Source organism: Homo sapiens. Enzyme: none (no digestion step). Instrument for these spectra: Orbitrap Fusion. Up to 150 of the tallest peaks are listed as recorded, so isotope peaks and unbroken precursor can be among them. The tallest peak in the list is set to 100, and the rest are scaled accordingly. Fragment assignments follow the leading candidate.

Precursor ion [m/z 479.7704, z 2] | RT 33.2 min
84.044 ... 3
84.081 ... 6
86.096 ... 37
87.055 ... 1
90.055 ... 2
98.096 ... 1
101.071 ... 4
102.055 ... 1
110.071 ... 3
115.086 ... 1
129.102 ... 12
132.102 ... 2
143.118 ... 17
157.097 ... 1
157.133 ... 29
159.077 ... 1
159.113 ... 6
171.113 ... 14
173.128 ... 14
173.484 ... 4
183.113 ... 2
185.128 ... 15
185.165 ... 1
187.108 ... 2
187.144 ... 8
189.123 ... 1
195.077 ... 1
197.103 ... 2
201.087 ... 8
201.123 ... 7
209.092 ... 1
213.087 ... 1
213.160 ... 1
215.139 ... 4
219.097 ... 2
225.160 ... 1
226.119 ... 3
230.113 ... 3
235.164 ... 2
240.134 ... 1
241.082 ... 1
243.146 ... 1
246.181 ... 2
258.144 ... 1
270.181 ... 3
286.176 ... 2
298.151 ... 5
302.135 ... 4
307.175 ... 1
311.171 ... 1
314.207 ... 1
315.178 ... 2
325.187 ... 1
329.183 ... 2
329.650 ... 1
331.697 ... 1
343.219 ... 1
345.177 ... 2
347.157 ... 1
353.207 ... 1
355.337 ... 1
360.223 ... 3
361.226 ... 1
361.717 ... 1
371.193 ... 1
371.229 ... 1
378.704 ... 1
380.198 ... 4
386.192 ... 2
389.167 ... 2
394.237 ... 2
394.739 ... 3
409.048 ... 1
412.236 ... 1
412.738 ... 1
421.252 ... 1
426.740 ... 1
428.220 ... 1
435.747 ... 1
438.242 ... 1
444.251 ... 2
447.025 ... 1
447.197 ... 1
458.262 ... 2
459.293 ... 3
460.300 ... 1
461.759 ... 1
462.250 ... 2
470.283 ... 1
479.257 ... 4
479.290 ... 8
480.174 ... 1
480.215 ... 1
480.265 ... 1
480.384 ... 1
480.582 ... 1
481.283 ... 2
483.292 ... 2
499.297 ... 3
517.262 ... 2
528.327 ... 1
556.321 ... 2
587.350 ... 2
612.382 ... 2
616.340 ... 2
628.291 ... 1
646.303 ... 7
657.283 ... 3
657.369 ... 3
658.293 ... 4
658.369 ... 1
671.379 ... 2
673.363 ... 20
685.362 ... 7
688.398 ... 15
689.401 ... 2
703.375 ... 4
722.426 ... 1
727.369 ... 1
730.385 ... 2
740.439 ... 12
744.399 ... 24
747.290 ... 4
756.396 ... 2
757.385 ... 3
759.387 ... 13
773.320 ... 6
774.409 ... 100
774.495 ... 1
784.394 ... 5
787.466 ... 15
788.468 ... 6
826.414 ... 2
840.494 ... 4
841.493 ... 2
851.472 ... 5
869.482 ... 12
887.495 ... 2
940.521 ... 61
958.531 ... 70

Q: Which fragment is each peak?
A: 84.044 -> imm E-H2O, 86.096 -> imm L/I, 90.055 -> y1, 101.071 -> imm Q, 102.055 -> imm E, 157.133 -> a2, 185.128 -> b2, 201.087 -> y2-H2O, 219.097 -> y2, 286.176 -> b3, 315.178 -> TGR internal, 325.187 -> b4-H2O, 347.157 -> y3, 361.717 -> b7-H2O^2, 371.193 -> IQE internal, 378.704 -> y7-H2O^2, 444.251 -> y8^2, 499.297 -> b5, 612.382 -> b6, 616.340 -> y5, 673.363 -> y6, 722.426 -> b7-H2O, 740.439 -> b7, 756.396 -> y7-H2O, 757.385 -> y7-NH3, 774.409 -> y7, 841.493 -> a8, 851.472 -> b8-H2O, 869.482 -> b8, 887.495 -> y8, 958.531 -> precursor

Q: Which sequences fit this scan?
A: ALTGRIQEA, 99%
Another precursor seems to contribute: AVVTQVNKV (2+, m/z 479.29): 171.113 -> b2, 246.181 -> y2, 270.181 -> b3, 360.223 -> y3, 371.229 -> b4, 459.293 -> y4, 587.350 -> y5, 688.398 -> y6, 787.466 -> y7, 840.494 -> b8